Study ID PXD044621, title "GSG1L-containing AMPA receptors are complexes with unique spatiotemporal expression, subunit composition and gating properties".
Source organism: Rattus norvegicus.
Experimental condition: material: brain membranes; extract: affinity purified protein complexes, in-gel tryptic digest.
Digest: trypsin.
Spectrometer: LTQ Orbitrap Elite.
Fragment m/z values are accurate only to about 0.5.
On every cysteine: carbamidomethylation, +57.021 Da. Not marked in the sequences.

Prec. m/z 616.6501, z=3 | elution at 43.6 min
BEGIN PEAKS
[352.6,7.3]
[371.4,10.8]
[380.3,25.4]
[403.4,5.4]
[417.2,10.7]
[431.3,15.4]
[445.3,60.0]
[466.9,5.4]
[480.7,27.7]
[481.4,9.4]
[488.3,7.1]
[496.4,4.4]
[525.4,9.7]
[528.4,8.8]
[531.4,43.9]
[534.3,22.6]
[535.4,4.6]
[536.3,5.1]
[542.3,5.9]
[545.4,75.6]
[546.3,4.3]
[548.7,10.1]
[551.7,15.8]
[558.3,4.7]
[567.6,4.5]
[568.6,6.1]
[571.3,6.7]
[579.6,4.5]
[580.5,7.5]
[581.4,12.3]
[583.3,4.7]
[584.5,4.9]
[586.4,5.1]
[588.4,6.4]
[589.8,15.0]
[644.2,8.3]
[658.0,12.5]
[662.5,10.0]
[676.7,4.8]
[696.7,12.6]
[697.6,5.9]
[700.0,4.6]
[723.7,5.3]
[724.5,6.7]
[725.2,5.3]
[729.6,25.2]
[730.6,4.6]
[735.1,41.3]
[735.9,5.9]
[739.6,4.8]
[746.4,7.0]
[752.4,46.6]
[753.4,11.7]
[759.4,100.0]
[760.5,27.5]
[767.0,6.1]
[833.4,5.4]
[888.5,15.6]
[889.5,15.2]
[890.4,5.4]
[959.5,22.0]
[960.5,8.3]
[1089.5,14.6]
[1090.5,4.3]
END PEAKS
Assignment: (fo)-LDERPIHAEPQYPVR (85%)
PTMs: formylation on the N-terminus; Share of listed intensity explained: 53%; Cleavages seen: 9 of 14; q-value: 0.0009; Order taken from the database: L1-D2, E3-R4, P5-I6, P13-R15
Assignments:
371.4  y3
534.3  y4
662.5  y5
759.4  y6
380.3  y6++
888.5  y7
959.5  y8
548.7  y9++
531.4  y13+++
542.3  b4
752.4  b6
1089.5  b9
545.4  b9++
658.0  b11++
480.7  b8++ or y8++
535.4  y4 iso1
753.4  b6 iso1
760.5  y6 iso1
1090.5  b9 iso1